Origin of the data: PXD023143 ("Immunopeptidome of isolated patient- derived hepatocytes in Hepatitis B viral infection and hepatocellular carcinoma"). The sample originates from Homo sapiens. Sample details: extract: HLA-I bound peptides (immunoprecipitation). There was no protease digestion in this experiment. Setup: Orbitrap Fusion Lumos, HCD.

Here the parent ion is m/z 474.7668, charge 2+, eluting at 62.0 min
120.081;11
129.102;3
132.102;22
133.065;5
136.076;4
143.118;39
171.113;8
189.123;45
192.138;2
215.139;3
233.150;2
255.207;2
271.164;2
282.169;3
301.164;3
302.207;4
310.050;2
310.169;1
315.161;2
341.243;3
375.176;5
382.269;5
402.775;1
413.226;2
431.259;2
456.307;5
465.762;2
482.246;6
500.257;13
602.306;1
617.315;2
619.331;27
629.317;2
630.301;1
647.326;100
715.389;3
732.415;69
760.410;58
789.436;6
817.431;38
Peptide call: RQGASFIGI [50%] / RQGASFLGI [50%]
Observed mass: 947.519 Da
Identified fragments (best match): imm. F = 120.081, y1 = 132.102, y2-H2O = 171.113, y2 = 189.123, y3 = 302.207, b6-H2O(2+) = 315.161, b4 = 413.226, precursor-H2O(2+) = 465.762, b5-H2O = 482.246, b5 = 500.257, a6 = 619.331, b6-H2O = 629.317, b6-NH3 = 630.301, b6 = 647.326, a7 = 732.415, b7 = 760.410, a8 = 789.436, b8 = 817.431